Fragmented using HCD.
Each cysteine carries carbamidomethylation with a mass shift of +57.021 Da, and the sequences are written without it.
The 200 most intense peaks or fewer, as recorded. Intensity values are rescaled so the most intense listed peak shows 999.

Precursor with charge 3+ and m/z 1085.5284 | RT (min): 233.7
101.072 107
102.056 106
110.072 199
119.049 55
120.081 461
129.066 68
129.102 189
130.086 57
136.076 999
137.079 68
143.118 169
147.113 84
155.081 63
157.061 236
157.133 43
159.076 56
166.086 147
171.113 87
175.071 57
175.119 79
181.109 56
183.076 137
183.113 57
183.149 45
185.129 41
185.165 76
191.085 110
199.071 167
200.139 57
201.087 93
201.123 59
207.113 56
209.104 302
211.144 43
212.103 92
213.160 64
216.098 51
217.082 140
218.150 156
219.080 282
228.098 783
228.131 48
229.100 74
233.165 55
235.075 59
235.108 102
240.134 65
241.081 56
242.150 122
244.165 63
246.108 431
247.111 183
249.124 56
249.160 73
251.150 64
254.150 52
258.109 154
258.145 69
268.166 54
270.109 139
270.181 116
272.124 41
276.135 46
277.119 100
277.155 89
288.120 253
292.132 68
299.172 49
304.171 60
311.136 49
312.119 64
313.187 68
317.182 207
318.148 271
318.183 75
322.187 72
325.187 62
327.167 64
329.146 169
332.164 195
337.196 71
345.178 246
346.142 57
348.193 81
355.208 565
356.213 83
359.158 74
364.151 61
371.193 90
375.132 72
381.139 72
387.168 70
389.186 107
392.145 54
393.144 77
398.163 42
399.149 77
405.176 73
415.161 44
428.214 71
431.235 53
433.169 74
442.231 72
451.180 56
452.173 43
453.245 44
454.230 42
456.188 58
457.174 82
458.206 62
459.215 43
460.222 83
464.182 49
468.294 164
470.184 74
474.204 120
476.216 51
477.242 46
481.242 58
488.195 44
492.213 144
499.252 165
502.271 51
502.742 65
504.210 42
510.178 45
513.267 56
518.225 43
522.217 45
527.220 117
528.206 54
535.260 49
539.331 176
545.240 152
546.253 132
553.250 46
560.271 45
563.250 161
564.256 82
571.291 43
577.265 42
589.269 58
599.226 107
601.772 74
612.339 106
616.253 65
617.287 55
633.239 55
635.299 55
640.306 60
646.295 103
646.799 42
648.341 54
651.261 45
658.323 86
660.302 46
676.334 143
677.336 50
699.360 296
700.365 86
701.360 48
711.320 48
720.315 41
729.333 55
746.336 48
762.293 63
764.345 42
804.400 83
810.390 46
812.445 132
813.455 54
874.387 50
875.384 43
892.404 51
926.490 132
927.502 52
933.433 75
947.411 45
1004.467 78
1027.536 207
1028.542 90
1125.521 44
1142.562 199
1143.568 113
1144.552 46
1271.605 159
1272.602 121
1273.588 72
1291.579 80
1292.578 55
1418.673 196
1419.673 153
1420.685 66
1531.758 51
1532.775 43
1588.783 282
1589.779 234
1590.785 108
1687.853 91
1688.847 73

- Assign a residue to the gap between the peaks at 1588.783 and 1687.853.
  Difference 99.070, in line with valine (V) (residue mass 99.068).

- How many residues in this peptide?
  Residues: 30.

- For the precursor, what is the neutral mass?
  The value is 3253.563 Da, the product of (m/z − 1.00728) and 3.

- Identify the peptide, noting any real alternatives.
  SSAVM(+15.99)ALQEASEAYLVGLFEDTNLCAIHAK (near certain, 99%)

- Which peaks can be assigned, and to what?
  101.07 -> imm(Q), 102.06 -> imm(E), 110.07 -> imm(H), 120.08 -> imm(F), 129.10 -> y1-H2O, 130.09 -> y1-NH3, 136.08 -> imm(Y), 137.08 -> imm(Y) 13C, 143.12 -> int(AV-CO), 147.11 -> y1, 157.06 -> b2-H2O, 157.13 -> int(AL-CO), 159.08 -> int(SA), 171.11 -> int(AV), 175.07 -> b2, 181.11 -> int(HA-CO), 183.08 -> int(EA-H2O), 185.13 -> int(AL), 185.17 -> int(LV-CO), 191.09 -> int(M(+15.99)A-CO), 199.07 -> int(SE-H2O), 200.14 -> y2-H2O, 201.09 -> int(EA), 201.12 -> y2-NH3, 207.11 -> int(AY-CO), 209.10 -> int(HA), 213.16 -> int(LV), 216.10 -> int(TN), 217.08 -> int(SE), 218.15 -> y2, 219.08 -> int(M(+15.99)A), 228.10 -> b3-H2O, 229.10 -> b3-H2O 13C, 235.11 -> int(AY), 240.13 -> int(SAV-H2O), 242.15 -> int(LQ), 246.11 -> b3, 247.11 -> int(VM(+15.99)), 249.12 -> int(FE-CO), 249.16 -> int(YL-CO), 251.15 -> int(IH), 258.11 -> int(QE), 258.15 -> int(SAV), 270.11 -> int(EAS-H2O), 270.18 -> int(LVG), 277.12 -> int(FE), 277.16 -> int(YL), 288.12 -> int(EAS), 311.14 -> int(QEA-H2O), 313.19 -> int(ALQ), 317.18 -> a4, 318.15 -> int(AVM(+15.99)), 318.18 -> int(GLF), 322.19 -> int(AIH), 327.17 -> b4-H2O, 329.15 -> int(QEA), 332.16 -> int(M(+15.99)AL), 337.20 -> y3-H2O, 345.18 -> b4, 346.14 -> int(EAY-H2O), 348.19 -> int(AYL), 355.21 -> y3, 356.21 -> y3 13C, 359.16 -> int(ASEA), 364.15 -> int(EAY), 371.19 -> int(LQE), 389.19 -> int(AVM(+15.99)A), 392.15 -> int(FED), 428.21 -> b5-CH4SO, 431.24 -> int(VM(+15.99)AL), 442.23 -> int(ALQE), 451.18 -> int(SEAY), 460.22 -> int(M(+15.99)ALQ), 468.29 -> y4, 474.20 -> b5-H2O, 492.21 -> b5, 499.25 -> b6-CH4SO, 539.33 -> y5, 545.24 -> b6-H2O, 563.25 -> b6, 564.26 -> b6 13C, 612.34 -> b7-CH4SO, 648.34 -> a7, 658.32 -> b7-H2O, 676.33 -> b7, 677.34 -> b7 13C, 699.36 -> y6, 700.37 -> y6 13C, 804.40 -> b8, 812.45 -> y7, 813.46 -> y7 13C, 926.49 -> y8, 933.43 -> b9, 1004.47 -> b10, 1027.54 -> y9, 1028.54 -> y9 13C, 1142.56 -> y10, 1143.57 -> y10 13C, 1271.61 -> y11, 1272.60 -> y11 13C, 1291.58 -> b13, 1292.58 -> b13 13C, 1418.67 -> y12, 1419.67 -> y12 13C, 1420.69 -> y12 13C2, 1531.76 -> y13, 1588.78 -> y14, 1589.78 -> y14 13C, 1590.79 -> y14 13C2, 1687.85 -> y15, 1688.85 -> y15 13C

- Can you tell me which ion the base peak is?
  m/z 136.076 is due to imm(Y), that is, the immonium ion of tyrosine.

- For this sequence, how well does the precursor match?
  Calculated m/z 1085.5284 implies an error of 0.0 ppm.

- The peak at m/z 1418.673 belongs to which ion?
  That peak, m/z 1418.673, is y12: the last 12 residues (FEDTNLCAIHAK), charge 1+.